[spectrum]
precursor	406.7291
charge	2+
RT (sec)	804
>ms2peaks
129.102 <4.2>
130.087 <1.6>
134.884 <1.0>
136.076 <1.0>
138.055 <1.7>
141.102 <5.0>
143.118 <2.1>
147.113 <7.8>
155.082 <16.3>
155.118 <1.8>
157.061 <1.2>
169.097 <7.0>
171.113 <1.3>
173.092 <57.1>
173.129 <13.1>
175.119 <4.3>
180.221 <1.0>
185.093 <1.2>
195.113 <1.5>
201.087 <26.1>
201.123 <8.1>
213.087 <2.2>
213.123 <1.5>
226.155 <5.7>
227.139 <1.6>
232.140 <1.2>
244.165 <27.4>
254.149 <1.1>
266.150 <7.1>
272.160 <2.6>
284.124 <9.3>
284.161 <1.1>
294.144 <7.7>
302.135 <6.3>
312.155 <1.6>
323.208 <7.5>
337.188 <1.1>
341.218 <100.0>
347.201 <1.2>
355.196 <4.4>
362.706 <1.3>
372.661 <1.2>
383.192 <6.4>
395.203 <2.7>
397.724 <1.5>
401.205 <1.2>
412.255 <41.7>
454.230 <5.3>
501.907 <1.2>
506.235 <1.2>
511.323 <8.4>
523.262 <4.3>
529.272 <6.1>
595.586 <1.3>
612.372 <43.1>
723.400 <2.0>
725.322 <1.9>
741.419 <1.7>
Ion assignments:
147.113,y1 +K
244.165,y2 +P
341.218,y3 +P
412.255,y4 +A
511.323,y5 +V
612.372,y6 +T
741.419,y7 +E
201.087,b2 +AE
302.135,b3 +T
401.205,b4 +V
129.102,y1-H2O
130.087,y1-NH3
226.155,y2-H2O
227.139,y2-NH3
323.208,y3-H2O
723.400,y7-H2O
284.124,b3-H2O
383.192,b4-H2O
454.230,b5-H2O
173.092,a2
397.724,precursor-H2O^2
141.102,int(AP-CO)
143.118,int(VA-CO)
169.097,int(AP)
171.113,int(VA)
173.129,int(TV-CO)
195.113,int(PP)
201.123,int(TV)
254.149,int(TVA-H2O)
266.150,int(APP)
272.160,int(TVA)
Peptide matches:
* AETVAPPK | 99%
Mods: none
Elemental formula: C36H61N9O12
Calculated monoisotopic mass: 811.4440 Da
Precursor error: -0.4 ppm
Intensity explained: 85%
Bond coverage: 7 of 7
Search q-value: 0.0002
Precursor neutral mass: 811.444 Da

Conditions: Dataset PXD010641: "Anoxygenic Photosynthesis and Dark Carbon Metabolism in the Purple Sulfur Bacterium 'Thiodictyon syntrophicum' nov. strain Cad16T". Origin (species): Candidatus Thiodictyon syntrophicum str. Cad16. Recorded for this sample: strain: Cad16T; genome: GCA_002813775.1; material: cells from in situ dialysis bag culture; medium: autotrophic Pfennig's medium II; setting: Lake Cadagno chemocline, in situ. Cleaved with trypsin. Instrument used: Q Exactive. Fragmentation used: HCD.